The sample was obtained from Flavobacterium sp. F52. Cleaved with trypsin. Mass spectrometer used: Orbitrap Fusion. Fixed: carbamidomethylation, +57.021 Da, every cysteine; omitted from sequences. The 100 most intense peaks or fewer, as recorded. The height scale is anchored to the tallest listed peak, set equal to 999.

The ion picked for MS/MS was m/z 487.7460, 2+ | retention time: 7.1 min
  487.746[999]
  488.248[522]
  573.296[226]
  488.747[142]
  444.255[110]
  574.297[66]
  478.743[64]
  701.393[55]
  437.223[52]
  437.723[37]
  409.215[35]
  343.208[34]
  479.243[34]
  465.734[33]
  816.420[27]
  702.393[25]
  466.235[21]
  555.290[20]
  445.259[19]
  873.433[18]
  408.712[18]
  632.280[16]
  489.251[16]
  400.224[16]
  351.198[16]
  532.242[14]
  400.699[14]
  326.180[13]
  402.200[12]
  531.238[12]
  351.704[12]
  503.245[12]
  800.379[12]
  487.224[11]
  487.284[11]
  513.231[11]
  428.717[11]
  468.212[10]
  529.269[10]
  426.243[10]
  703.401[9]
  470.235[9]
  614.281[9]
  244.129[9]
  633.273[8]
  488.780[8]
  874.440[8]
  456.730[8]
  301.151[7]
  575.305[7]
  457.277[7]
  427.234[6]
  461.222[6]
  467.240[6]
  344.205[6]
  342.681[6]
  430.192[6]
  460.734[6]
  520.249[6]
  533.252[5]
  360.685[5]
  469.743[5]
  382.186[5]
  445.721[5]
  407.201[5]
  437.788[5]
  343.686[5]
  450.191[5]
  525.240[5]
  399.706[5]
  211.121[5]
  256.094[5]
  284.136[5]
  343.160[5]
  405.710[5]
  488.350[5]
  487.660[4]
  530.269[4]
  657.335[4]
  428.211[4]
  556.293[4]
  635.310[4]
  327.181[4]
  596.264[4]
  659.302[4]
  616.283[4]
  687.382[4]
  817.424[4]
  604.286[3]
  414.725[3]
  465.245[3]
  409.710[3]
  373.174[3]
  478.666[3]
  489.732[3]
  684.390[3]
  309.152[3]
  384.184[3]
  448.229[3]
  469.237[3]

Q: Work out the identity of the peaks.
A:
343.208: y3 +PAR
444.255: y4 +T
573.296: y5 +E
701.393: y6 +K
351.198: y6 2+
816.420: y7 +D
408.712: y7 2+
873.433: y8 +G
437.223: y8 2+
402.200: b4
531.238: b5 +E
632.280: b6 +T
800.379: b8 +PA
400.699: b8 2+
326.180: y3-NH3
426.243: y4-H2O
427.234: y4-NH3
555.290: y5-H2O
342.681: y6-NH3 2+
399.706: y7-H2O 2+
428.211: y8-H2O 2+
428.717: y8-NH3 2+
256.094: b3-H2O
384.184: b4-H2O
513.231: b5-H2O
614.281: b6-H2O
503.245: a5
604.286: a6
478.743: parent-H2O 2+
487.746: parent 2+
244.129: int. DK
301.151: int. GDK
430.192: int. GDKE
327.181: y3-NH3 isotope
437.723: y8 2+ isotope
445.259: y4 isotope
479.243: parent-H2O 2+ isotope
488.248: parent 2+ isotope
488.747: parent 2+ 2nd isotope
489.251: parent 2+ 3rd isotope
556.293: y5-H2O isotope
574.297: y5 isotope
575.305: y5 2nd isotope
702.393: y6 isotope
703.401: y6 2nd isotope
817.424: y7 isotope
874.440: y8 isotope

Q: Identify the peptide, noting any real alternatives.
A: TGDKETPAR (prob. 99%)

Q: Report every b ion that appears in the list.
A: b4, b5, b6 and b8.

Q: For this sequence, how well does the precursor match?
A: Theoretical m/z = 487.7487, thus error = -5.6 ppm.